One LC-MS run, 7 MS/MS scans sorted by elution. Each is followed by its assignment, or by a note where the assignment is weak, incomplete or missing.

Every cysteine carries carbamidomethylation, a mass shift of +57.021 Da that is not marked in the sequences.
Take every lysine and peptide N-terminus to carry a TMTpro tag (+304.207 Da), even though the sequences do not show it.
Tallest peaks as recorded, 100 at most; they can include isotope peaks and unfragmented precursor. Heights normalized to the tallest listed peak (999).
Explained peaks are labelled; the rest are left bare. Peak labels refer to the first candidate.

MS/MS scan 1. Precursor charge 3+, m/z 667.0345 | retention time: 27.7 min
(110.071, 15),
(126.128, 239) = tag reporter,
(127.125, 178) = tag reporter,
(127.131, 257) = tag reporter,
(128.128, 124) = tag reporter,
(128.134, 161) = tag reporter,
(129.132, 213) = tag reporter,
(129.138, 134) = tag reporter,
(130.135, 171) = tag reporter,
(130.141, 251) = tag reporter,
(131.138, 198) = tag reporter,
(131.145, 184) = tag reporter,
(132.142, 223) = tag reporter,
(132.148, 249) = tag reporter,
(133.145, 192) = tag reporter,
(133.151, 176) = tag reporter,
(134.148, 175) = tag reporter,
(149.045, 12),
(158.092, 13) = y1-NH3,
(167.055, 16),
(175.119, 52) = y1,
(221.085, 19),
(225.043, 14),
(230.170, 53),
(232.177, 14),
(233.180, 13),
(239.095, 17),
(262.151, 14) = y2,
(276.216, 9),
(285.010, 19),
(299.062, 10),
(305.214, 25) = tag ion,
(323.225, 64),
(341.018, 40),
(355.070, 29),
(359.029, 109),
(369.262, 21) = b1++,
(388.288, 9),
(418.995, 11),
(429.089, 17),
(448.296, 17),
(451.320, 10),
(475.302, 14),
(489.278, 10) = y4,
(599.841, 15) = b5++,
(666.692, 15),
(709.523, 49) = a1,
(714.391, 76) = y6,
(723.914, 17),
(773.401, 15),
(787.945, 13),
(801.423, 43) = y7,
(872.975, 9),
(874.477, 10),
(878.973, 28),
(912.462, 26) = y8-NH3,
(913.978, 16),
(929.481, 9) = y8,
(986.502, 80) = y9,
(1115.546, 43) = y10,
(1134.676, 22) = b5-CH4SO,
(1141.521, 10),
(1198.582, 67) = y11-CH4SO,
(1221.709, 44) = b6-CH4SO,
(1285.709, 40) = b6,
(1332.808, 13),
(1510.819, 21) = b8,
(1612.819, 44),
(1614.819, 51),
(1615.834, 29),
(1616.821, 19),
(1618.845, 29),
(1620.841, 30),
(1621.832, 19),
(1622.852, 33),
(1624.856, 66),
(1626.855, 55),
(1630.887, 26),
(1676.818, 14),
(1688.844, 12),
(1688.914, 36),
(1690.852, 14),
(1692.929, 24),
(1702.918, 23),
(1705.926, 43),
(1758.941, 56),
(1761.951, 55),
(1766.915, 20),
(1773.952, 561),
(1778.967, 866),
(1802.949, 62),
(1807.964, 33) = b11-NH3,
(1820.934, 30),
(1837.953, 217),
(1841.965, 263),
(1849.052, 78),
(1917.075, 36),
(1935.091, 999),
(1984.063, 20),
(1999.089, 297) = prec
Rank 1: KM(+15.99)EGQSPQQVSR (confidence 90%)
Calculated monoisotopic mass: 1998.0814 Da; Precursor mass error: +0.2 ppm

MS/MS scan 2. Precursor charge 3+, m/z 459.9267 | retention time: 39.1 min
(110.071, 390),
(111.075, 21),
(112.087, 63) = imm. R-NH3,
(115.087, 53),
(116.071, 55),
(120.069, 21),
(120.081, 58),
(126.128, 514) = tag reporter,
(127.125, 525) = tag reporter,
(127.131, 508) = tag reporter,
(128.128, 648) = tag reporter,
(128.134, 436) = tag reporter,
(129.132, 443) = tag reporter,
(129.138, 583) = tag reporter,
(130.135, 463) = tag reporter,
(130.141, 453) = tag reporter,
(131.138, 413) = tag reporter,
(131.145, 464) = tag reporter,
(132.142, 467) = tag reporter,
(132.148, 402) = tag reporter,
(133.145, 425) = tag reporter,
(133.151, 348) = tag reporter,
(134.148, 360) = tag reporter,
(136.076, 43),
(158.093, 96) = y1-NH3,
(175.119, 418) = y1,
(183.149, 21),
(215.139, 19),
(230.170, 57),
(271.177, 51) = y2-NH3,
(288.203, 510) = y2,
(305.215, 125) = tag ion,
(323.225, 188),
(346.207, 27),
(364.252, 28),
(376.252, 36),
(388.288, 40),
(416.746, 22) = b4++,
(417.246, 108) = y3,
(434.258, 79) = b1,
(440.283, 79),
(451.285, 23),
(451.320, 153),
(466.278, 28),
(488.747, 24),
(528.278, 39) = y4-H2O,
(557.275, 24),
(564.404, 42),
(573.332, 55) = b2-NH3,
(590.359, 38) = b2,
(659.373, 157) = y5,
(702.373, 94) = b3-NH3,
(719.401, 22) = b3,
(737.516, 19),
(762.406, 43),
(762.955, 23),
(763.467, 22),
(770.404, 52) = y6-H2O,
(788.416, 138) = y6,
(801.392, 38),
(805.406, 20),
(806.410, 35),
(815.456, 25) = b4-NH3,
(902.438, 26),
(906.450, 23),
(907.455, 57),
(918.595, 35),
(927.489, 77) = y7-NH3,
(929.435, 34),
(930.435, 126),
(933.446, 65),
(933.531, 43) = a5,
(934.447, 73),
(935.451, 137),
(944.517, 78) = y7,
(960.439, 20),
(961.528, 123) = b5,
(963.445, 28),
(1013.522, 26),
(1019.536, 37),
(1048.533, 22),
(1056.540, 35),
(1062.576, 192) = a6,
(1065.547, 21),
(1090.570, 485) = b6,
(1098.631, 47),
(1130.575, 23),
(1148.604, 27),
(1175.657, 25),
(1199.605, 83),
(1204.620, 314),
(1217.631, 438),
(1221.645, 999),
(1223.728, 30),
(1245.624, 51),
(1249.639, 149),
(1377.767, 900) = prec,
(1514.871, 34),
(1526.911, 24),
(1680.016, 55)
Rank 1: ERELEEIR (confidence 80%); or ERELEELR (confidence 15%)

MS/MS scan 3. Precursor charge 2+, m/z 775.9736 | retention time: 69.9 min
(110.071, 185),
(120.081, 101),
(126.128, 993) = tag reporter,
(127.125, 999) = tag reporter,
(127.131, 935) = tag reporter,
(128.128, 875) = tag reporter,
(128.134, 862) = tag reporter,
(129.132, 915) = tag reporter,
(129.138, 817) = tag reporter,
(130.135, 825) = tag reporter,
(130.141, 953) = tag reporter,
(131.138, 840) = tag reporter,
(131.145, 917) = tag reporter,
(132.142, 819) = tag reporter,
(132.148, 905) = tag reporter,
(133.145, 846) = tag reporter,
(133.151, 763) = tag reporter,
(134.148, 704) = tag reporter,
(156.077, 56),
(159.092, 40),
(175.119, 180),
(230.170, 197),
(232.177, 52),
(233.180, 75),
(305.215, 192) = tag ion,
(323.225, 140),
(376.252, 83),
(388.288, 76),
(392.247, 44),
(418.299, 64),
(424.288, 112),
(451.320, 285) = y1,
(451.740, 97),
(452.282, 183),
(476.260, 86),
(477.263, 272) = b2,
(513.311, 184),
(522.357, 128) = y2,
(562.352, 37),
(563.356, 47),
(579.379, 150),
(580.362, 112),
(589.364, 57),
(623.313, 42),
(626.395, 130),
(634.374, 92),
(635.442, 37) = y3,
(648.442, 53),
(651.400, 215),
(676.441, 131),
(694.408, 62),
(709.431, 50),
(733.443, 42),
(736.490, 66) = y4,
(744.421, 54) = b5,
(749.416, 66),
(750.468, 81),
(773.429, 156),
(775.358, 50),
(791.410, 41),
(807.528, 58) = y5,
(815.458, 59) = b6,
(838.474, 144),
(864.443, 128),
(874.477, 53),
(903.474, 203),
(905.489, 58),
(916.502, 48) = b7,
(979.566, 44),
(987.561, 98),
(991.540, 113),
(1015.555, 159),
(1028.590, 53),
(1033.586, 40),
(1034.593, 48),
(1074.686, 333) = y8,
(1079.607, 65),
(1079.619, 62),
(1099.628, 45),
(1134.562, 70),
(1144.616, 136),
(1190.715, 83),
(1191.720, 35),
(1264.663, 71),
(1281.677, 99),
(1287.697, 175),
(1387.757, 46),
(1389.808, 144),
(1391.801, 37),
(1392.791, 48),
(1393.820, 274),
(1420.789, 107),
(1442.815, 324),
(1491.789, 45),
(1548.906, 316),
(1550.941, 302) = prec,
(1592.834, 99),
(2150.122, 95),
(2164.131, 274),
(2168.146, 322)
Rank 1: GDPGLATIAK (confidence 90%)
Calculated monoisotopic mass: 1549.9325 Da; Precursor mass error: +0.1 ppm; Source protein: Gamma-aminobutyric acid receptor subunit alpha-1 (Gabra1, P62813)

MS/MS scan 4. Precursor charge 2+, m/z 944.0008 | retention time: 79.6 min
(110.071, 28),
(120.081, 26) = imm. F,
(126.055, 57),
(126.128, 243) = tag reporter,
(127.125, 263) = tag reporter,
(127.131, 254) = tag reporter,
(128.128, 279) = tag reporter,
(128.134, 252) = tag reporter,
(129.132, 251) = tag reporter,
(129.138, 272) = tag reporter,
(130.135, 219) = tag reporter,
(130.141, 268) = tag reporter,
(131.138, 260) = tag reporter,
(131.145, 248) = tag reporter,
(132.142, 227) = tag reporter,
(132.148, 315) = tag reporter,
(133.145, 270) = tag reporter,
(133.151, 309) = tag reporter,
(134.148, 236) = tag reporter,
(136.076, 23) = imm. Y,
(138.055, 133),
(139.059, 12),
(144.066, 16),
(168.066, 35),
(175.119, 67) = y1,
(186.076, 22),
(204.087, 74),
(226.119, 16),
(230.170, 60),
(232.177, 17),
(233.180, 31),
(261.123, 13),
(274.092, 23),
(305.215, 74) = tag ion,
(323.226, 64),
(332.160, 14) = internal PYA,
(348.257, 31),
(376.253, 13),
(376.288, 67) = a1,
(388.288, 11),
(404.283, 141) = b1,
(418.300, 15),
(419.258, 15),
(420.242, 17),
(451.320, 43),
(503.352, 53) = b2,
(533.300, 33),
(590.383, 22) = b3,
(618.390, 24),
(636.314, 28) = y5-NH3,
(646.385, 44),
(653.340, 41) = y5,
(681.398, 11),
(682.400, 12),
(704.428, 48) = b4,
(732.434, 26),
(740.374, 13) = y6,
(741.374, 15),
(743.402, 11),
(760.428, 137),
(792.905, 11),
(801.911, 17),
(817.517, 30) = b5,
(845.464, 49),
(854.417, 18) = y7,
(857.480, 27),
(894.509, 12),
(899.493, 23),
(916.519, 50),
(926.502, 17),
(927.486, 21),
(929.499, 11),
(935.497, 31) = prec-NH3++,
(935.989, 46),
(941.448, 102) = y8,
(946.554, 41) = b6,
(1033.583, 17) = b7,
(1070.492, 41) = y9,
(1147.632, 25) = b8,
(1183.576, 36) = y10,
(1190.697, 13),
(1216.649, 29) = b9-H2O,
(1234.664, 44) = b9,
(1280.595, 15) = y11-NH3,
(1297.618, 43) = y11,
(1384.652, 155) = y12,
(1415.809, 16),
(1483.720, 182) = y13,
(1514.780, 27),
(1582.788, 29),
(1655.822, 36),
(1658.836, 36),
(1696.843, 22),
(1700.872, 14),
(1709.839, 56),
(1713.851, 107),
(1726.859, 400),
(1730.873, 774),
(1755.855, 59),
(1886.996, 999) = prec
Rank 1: VVSNLESNSPYAFR (confidence 99%)
Calculated monoisotopic mass: 1885.9859 Da; Precursor mass error: +0.6 ppm; Source protein: RING-type E3 ubiquitin transferase (Trim36, F1LY63)

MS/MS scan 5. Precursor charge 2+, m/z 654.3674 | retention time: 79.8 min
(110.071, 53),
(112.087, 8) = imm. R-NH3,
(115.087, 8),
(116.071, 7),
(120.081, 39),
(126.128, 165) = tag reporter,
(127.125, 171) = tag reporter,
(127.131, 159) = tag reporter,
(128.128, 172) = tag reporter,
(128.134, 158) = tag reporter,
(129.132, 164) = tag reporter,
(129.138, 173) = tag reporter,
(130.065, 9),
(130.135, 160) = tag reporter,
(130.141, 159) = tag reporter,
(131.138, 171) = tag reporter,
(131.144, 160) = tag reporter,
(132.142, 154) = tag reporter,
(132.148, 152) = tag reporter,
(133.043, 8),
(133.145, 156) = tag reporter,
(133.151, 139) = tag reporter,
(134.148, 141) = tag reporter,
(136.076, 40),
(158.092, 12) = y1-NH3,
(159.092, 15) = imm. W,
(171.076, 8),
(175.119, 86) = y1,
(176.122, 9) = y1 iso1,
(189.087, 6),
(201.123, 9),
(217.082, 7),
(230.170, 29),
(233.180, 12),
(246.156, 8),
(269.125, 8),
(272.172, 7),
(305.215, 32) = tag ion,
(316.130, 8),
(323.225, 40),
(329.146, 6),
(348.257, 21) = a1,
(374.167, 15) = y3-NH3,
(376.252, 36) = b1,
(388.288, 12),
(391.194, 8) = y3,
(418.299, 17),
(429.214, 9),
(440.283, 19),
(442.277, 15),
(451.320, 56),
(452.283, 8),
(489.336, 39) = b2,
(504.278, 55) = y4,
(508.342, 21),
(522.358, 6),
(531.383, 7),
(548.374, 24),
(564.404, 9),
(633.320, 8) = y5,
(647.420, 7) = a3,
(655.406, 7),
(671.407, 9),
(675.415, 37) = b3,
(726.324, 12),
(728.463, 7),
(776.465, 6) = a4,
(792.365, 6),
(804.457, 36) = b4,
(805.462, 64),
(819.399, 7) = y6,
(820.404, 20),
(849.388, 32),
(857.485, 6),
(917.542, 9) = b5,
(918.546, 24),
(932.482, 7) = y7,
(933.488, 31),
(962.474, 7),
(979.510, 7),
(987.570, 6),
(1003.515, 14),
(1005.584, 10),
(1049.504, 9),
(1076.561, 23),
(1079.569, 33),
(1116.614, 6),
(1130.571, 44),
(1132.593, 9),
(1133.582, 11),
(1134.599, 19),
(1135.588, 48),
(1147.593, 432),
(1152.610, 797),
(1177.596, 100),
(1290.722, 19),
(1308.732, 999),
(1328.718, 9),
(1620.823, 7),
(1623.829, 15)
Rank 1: ALWELSER (confidence 90%)
Calculated monoisotopic mass: 1306.7206 Da; Precursor mass error: -0.3 ppm; Source protein: WW domain-containing oxidoreductase (AABR07043897.1, A0ABK0LQK5)

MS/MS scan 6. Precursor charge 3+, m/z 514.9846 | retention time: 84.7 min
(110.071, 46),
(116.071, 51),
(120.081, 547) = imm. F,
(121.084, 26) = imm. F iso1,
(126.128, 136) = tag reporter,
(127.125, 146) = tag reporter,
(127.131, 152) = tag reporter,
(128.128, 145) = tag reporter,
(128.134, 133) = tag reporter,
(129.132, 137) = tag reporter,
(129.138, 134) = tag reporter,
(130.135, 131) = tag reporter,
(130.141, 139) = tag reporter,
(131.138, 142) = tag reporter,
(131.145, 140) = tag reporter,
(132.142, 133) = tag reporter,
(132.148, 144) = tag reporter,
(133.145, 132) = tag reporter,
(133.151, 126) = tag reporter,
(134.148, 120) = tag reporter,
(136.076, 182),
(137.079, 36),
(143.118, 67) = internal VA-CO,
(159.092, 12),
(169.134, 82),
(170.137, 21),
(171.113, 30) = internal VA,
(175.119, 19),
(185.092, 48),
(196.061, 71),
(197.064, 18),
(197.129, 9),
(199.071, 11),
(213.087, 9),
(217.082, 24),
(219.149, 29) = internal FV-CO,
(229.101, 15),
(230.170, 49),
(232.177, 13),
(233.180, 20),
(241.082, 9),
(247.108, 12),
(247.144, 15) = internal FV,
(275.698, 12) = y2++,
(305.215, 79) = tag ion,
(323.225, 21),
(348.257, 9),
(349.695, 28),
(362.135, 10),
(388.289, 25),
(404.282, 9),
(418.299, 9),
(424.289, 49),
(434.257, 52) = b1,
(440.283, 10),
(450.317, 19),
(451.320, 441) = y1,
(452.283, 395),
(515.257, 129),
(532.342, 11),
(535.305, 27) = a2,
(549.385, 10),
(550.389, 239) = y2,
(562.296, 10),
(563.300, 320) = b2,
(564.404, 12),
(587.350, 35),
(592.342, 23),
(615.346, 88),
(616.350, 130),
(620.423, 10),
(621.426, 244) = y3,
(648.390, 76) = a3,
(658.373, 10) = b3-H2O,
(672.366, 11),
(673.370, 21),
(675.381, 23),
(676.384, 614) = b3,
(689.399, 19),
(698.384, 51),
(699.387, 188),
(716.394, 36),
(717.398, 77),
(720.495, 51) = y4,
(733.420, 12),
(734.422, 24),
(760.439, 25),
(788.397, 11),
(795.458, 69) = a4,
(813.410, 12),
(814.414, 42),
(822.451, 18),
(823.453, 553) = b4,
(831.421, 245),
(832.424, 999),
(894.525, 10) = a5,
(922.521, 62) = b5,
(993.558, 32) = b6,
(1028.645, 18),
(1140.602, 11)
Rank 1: EEIFVAVK (confidence 99%)
Calculated monoisotopic mass: 1541.9314 Da; Precursor mass error: +0.4 ppm; Source protein: Beta 3-glucosyltransferase (B3glct, A0ABK0LW29)

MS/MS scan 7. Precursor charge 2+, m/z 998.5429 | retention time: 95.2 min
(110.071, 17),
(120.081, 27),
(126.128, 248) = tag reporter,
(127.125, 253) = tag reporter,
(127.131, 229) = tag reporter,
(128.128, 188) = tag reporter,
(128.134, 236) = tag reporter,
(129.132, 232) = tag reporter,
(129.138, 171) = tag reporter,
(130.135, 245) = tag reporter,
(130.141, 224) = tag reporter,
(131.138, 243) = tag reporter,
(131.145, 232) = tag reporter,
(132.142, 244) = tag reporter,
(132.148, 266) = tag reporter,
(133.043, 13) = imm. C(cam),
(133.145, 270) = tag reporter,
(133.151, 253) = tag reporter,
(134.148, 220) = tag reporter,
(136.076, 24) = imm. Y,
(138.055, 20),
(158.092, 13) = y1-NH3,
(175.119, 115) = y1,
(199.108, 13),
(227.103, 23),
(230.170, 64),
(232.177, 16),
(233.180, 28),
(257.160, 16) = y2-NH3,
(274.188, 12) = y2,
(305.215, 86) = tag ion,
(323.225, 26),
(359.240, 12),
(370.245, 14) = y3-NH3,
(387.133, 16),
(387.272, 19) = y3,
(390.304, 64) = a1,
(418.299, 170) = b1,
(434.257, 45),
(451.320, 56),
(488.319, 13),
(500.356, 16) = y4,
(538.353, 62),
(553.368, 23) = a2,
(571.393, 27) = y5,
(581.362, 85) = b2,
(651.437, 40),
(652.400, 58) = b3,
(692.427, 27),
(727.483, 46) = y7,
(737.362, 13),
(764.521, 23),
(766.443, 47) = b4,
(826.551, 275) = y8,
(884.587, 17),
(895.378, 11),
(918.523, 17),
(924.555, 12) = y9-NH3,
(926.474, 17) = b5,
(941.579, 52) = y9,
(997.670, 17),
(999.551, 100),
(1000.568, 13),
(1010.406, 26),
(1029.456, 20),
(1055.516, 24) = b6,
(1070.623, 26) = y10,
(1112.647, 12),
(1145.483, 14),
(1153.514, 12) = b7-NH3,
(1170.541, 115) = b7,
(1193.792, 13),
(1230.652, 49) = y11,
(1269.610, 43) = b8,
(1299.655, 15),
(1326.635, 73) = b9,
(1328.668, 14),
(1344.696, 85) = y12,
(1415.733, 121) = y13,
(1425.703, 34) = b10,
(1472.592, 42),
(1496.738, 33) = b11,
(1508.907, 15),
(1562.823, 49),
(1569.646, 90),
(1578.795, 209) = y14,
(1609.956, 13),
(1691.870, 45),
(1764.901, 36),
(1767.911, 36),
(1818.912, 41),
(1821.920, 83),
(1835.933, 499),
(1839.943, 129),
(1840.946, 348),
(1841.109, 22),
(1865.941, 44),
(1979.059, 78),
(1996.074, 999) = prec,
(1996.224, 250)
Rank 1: LYANCEDVGVAILVR (confidence 99%)
Calculated monoisotopic mass: 1995.0784 Da; Precursor mass error: -3.6 ppm; Source protein: Cytoglobin (Cygb, Q921A4)

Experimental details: Origin (species): Rattus norvegicus. Hippocampus homogenized in 8 M urea/HEPES by sonication, reduced with TCEP, alkylated with iodoacetamide, trypsin digested; TMTpro labelled, fractionated, phosphopeptides enriched for phospho runs; analysed on Q Exactive HF. Protease: trypsin. Run on Q Exactive HF.